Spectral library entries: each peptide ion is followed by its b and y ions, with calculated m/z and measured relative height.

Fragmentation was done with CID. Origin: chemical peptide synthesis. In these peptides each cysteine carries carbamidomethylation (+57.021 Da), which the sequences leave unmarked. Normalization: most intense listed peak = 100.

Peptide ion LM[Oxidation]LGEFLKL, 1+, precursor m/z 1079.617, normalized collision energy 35
[820.43, 100.0] "b7+"
[819.50, 64.1] "y7+"
[707.34, 59.4] "b6+"
[948.52, 56.0] "b8+"
[966.53, 40.1] "y8+"
[706.41, 29.0] "y6+"
[520.35, 23.8] "y4+"
[560.27, 23.2] "b5+"
[374.21, 10.3] "b3+"
[649.39, 8.2] "y5+"
[373.28, 6.5] "y3+"
[431.23, 3.6] "b4+"

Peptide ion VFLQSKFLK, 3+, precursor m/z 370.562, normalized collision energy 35
[432.27, 100.0] "y7++"
[505.81, 41.9] "y8++"
[247.14, 10.2] "b2+"
[352.21, 2.4] "b6++"
[622.39, 1.1] "y5+"
[407.27, 0.9] "y3+"
[425.74, 0.6] "b7++"
[311.70, 0.5] "y5++"
[147.11, 0.5] "y1+"
[750.45, 0.5] "y6+"
[375.73, 0.4] "y6++"
[360.23, 0.4] "b3+"
[260.20, 0.3] "y2+"
[488.29, 0.2] "b4+"
[850.48, 0.2] "b7+"
[535.36, 0.2] "y4+"
[204.14, 0.1] "y3++"
[703.41, 0.1] "b6+"
[482.29, 0.1] "b8++"
[575.32, 0.1] "b5+"

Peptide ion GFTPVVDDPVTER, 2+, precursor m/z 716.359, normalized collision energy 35
[563.79, 100.0] "y10++"
[614.31, 23.4] "y11++"
[831.38, 15.5] "y7+"
[831.39, 15.5] "b8+"
[601.33, 15.3] "y5+"
[601.33, 15.3] "b6+"
[1126.57, 14.2] "y10+"
[930.45, 10.3] "y8+"
[306.14, 4.1] "b3+"
[1029.52, 2.9] "y9+"
[502.27, 2.0] "b5+"
[405.21, 1.2] "y3+"
[1027.51, 0.7] "b10+"
[1128.56, 0.5] "b11+"
[1257.60, 0.4] "b12+"
[304.16, 0.4] "y2+"
[1227.62, 0.4] "y11+"
[504.28, 0.2] "y4+"
[515.26, 0.1] "y9++"
[205.10, 0.1] "b2+"
[403.20, 0.1] "b4+"
[716.36, 0.1] "y6+"
[716.36, 0.1] "b7+"
[416.20, 0.1] "y7++"
[465.73, 0.1] "y8++"
[928.44, 0.1] "b9+"

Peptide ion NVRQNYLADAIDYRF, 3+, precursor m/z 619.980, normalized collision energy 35
[573.29, 100.0] "b10++"
[846.93, 82.5] "b14++"
[537.77, 73.8] "b9++"
[600.28, 52.3] "y4+"
[713.36, 44.5] "y5+"
[480.26, 40.2] "b8++"
[687.34, 21.3] "b12++"
[485.25, 20.0] "y3+"
[899.43, 17.6] "y7+"
[970.46, 14.0] "y8+"
[444.74, 11.8] "b7++"
[542.28, 11.0] "y9++"
[629.83, 9.2] "b11++"
[784.40, 9.0] "y6+"
[959.51, 8.6] "b8+"
[388.20, 8.4] "b6++"
[775.38, 7.4] "b6+"
[888.47, 6.2] "b7+"
[1074.53, 6.0] "b9+"
[450.22, 5.4] "y7++"
[822.91, 4.6] "y13++"
[1145.57, 3.4] "b10+"
[768.88, 3.3] "b13++"
[322.19, 3.0] "y2+"
[498.28, 2.9] "b4+"
[357.18, 2.7] "y5++"
[370.22, 1.6] "b3+"
[1083.55, 1.3] "y9+"
[214.12, 0.8] "b2+"
[872.44, 0.8] "y14++"
[392.70, 0.7] "y6++"
[243.13, 0.7] "y3++"
[1373.68, 0.2] "b12+"

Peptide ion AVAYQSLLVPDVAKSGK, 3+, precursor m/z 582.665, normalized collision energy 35
[788.44, 100.0] "y15++"
[752.92, 16.5] "y14++"
[671.39, 4.5] "y13++"
[607.36, 2.9] "y12++"
[401.23, 2.6] "y8++"
[507.30, 2.2] "y10++"
[801.45, 1.8] "y8+"
[171.11, 1.7] "b2+"
[242.15, 1.6] "b3+"
[450.76, 1.2] "y9++"
[405.21, 0.8] "b4+"
[533.27, 0.8] "b5+"
[563.85, 0.8] "y11++"
[733.39, 0.8] "b7+"
[846.47, 0.6] "b8+"
[837.97, 0.6] "y16++"
[945.54, 0.4] "b9+"
[900.51, 0.4] "y9+"
[490.30, 0.4] "y5+"
[1013.60, 0.3] "y10+"
[620.30, 0.2] "b6+"
[589.37, 0.2] "y6+"
[800.44, 0.1] "b16++"
[704.39, 0.1] "y7+"
[291.17, 0.1] "y3+"
[728.41, 0.1] "b14++"
[1213.72, 0.1] "y12+"
[419.26, 0.1] "y4+"
[771.93, 0.1] "b15++"
[295.19, 0.1] "y6++"
[1126.68, 0.1] "y11+"
[1157.62, 0.1] "b11+"
[204.13, 0.1] "y2+"
[210.13, 0.1] "y4++"
[1327.73, 0.1] "b13+"
[1256.69, 0.1] "b12+"

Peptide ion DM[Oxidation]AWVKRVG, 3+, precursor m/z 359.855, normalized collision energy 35
[408.25, 100.0] "y7++"
[334.11, 37.5] "b3+"
[372.73, 16.9] "y6++"
[481.77, 12.5] "y8++"
[263.07, 10.5] "b2+"
[331.21, 10.5] "y3+"
[279.69, 4.9] "y5++"
[459.30, 3.7] "y4+"
[230.16, 3.5] "y4++"
[558.37, 2.2] "y5+"
[452.23, 0.7] "b7++"
[374.18, 0.7] "b6++"
[175.11, 0.6] "y2+"
[520.19, 0.5] "b4+"
[619.25, 0.4] "b5+"
[166.11, 0.3] "y3++"
[744.45, 0.1] "y6+"